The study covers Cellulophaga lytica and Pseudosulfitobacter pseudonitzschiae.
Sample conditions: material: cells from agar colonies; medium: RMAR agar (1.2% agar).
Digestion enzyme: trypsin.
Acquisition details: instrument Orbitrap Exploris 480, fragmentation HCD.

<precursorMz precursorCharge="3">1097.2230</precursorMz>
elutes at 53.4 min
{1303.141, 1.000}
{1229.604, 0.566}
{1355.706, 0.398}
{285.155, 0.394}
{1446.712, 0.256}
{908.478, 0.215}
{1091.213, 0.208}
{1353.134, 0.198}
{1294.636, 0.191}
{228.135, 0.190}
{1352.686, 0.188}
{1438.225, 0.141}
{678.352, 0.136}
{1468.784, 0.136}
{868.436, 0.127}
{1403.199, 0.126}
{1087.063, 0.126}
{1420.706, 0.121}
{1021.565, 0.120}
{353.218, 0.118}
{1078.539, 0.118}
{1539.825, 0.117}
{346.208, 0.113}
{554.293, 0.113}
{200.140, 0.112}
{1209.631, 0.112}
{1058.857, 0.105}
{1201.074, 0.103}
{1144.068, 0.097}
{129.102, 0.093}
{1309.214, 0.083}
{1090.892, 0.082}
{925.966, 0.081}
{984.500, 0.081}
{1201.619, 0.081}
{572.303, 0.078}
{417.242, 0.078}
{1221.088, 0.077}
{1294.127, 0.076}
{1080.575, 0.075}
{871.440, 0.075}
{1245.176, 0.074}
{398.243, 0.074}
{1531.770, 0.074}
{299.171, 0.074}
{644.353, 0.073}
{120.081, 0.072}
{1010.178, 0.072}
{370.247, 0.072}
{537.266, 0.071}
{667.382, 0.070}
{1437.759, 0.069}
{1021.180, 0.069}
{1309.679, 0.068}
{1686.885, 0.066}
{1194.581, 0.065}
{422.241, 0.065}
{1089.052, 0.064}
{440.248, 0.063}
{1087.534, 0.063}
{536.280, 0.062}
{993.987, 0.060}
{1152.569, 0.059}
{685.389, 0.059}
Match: INGLSTVFGNNSVDNAFAIGNYISKEFAAQK (99%)
PTMs: none; Calculated mass: 3288.6415 Da; Precursor error: +1.7 ppm; Bonds covered: 19 of 30; Protein match: Inosine/uridine-preferring nucleoside hydrolase (Celly_1373, F0RHT6); Residues: 95-125; Order not shown by the fragments: I1-N2, S12-V13, D14-A16, G20-Y22, S24-F27, A29-K31
What each peak is:
y3: 346.208
y4: 417.242
y8: 908.478
y9: 1021.565
y12: 1355.706
y12^2: 678.352
y13: 1468.784
y14: 1539.825
y15: 1686.885
y18^2: 993.987
y20^2: 1087.063
y21^2: 1144.068
y22^2: 1201.074
y23^2: 1229.604
y24^2: 1303.141
y25^2: 1352.686
y26^2: 1403.199
y27^2: 1446.712
y29^2: 1531.770
b2: 228.135
b3: 285.155
b4: 398.243
b7: 685.389
y1-H2O: 129.102
y20-NH3^2: 1078.539
y23-NH3^2: 1221.088
y24-H2O^2: 1294.127
y24-NH3^2: 1294.636
y27-NH3^2: 1438.225
b7-H2O: 667.382
a2: 200.140
a4: 370.247
precursor-H2O^3: 1091.213
immonium F: 120.081